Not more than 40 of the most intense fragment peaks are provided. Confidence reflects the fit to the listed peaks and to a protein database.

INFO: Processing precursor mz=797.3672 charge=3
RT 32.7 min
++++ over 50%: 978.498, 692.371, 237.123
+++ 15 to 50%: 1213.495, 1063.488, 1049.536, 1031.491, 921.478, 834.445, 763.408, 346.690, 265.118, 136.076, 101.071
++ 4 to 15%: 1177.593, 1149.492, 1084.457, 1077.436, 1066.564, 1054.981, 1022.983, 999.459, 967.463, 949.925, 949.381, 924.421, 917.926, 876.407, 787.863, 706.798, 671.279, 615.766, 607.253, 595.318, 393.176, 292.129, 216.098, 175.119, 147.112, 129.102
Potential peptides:
1. TYQVM(ox)REC(cam)EQAGSAAPSVFSR (very strong)
Elemental formula: C99H156N30O35S2
Calculated mass: 2389.0791 Da
Error: +0.3 ppm
Protein match: Musculoskeletal embryonic nuclear protein 1 (MUSTN1, Q8IVN3)
Location: 40-60
Neutral mass: 2389.080 Da
Explained peaks: y6 at 692.37, y10 at 978.50, a2 at 237.12, y7 at 763.41, y11 at 1049.54, y8 at 834.45, y9 at 921.48, imm. Q at 101.07, y19-CH4SO^2+ at 1031.49, b2 at 265.12, imm. Y at 136.08, y19^2+ at 1063.49, b9 at 1213.50, y6^2+ at 346.69, b3 at 393.18, y18^2+ at 999.46, y18-CH4SO^2+ at 967.46, y17^2+ at 949.93, y16^2+ at 876.41, y5 at 595.32, y12 at 1177.59, y17-CH4SO^2+ at 917.93, b10^2+ at 671.28, b11^2+ at 706.80, b7 at 924.42, int AGS at 216.10, b8 at 1084.46, y1 at 175.12, y19-NH3^2+ at 1054.98, b9-CH4SO at 1149.49, int YQ at 292.13, b9^2+ at 607.25

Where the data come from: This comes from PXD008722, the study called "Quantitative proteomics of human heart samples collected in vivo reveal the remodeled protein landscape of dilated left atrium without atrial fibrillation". Source organism: Homo sapiens. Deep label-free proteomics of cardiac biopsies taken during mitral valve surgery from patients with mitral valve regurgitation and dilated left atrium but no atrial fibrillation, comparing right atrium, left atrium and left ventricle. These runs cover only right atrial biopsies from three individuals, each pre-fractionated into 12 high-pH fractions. Sample details: material: right atrium biopsy; clinical group: mitral valve regurgitation; fraction: 3. Proteolysis was carried out with trypsin. Mass spectrometer Q Exactive, fragmentation HCD.